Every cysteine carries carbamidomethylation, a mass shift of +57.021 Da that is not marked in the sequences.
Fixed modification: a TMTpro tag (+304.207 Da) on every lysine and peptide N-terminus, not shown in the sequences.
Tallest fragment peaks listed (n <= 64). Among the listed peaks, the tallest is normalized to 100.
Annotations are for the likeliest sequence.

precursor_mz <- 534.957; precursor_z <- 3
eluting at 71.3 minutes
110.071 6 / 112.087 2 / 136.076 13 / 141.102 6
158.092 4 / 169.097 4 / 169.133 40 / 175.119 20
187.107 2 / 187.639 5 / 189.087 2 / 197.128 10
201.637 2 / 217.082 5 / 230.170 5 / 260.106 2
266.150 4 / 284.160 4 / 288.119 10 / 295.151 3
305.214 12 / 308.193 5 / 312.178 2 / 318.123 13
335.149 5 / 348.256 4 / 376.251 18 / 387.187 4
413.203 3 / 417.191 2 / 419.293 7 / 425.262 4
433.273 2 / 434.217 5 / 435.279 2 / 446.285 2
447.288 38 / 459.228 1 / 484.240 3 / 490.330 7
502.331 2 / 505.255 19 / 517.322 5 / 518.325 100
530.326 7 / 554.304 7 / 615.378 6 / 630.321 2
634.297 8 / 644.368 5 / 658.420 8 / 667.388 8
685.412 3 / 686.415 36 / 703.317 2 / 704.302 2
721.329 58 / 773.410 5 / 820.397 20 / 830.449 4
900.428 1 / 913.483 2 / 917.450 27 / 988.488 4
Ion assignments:
y1: 175.119
y2: 335.149
y3: 434.217
y4: 505.255
y5: 634.297
y6: 721.329
y7: 820.397
y8: 917.450
y8++: 459.228
y9: 988.488
b1: 376.251
b2: 447.288
b3: 518.325
b4: 615.378
b5: 686.415
y1-NH3: 158.092
y2-NH3: 318.123
y3-NH3: 417.191
y6-H2O: 703.317
y6-NH3: 704.302
y8-NH3: 900.428
a1: 348.256
a2: 419.293
a3: 490.330
a5: 658.420
internal AP-CO: 141.102
internal AP: 169.097
internal PV-CO: 169.133
internal VS: 187.107
internal SE-CO: 189.087
internal PV: 197.128
internal SE: 217.082
internal VC: 260.106
internal PAP: 266.150
internal PVS: 284.160
internal SEA: 288.119
internal VSEA: 387.187
internal PVSE: 413.203
internal PVSEA: 484.240
R-NH3 immonium: 112.087
tag ion: 305.214
Top hit: AAAPAPVSEAVCR (high)
Modified residues: only the fixed ones; Calculated mass: 1601.8520 Da; Backbone bonds with an ion: 12 of 12; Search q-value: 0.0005; Species: Homo sapiens; Neutral mass: 1601.849 Da; Stretches of unproven order: none

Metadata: The sample was taken from Homo sapiens. Protein cleavage by trypsin. Fragmentation by HCD; spectra measured on Orbitrap Exploris 480.